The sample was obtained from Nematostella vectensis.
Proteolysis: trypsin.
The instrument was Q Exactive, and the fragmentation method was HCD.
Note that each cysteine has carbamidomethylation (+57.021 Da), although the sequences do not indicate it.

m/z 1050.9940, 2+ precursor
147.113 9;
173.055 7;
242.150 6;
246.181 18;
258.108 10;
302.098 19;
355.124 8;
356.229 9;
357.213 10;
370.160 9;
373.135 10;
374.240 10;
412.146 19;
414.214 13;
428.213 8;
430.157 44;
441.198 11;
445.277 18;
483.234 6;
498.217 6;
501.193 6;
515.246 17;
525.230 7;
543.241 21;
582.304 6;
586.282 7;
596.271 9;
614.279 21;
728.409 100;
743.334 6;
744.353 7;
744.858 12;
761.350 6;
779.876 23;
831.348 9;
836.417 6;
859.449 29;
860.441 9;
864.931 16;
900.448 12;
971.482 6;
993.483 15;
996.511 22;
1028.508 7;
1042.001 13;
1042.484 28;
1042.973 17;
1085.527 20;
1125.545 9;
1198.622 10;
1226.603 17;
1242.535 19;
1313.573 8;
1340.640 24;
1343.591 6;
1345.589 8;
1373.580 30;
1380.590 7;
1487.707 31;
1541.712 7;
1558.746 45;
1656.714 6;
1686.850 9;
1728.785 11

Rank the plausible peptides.
DGEAGIAFNTEHMPWAQVK - 0.99

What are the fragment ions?
147.113 (y1) | 173.055 (b2) | 242.150 (AGI internal) | 246.181 (y2) | 258.108 (GEA internal) | 302.098 (b3) | 355.124 (b4-H2O) | 356.229 (y3-H2O) | 357.213 (y3-NH3) | 373.135 (b4) | 374.240 (y3) | 412.146 (b5-H2O) | 430.157 (b5) | 445.277 (y4) | 483.234 (PWAQ internal) | 515.246 (a6) | 525.230 (b6-H2O) | 543.241 (b6) | 582.304 (PWAQV internal) | 586.282 (a7) | 596.271 (b7-H2O) | 614.279 (b7) | 728.409 (y6) | 743.334 (b8-H2O) | 744.353 (y12²⁺) | 744.858 (y12²⁺+i) | 761.350 (b8) | 779.876 (y13²⁺) | 836.417 (y14²⁺) | 859.449 (y7) | 864.931 (y15²⁺) | 900.448 (y16²⁺) | 993.483 (y18²⁺) | 996.511 (y8) | 1042.484 (prec-NH3²⁺) | 1125.545 (y9) | 1226.603 (y10) | 1242.535 (b12) | 1340.640 (y11) | 1345.589 (a13) | 1373.580 (b13) | 1487.707 (y12) | 1541.712 (y13-NH3) | 1558.746 (y13) | 1656.714 (b15)

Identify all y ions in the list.
y1, y2, y3, y4, y6, y7, y8, y9, y10, y11, y12, y13, y14, y15, y16 and y18.

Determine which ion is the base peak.
Peak at m/z 728.409, assigned y6: the last 6 residues (PWAQVK), charge 1+.

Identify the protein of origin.
Uncharacterized protein (NEMVEDRAFT_v1g160405, A7RM62), residues 286 to 304.

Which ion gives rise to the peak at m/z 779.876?
The signal at m/z 779.876 is annotated y13²⁺: the last 13 residues (AFNTEHMPWAQVK), charge 2+.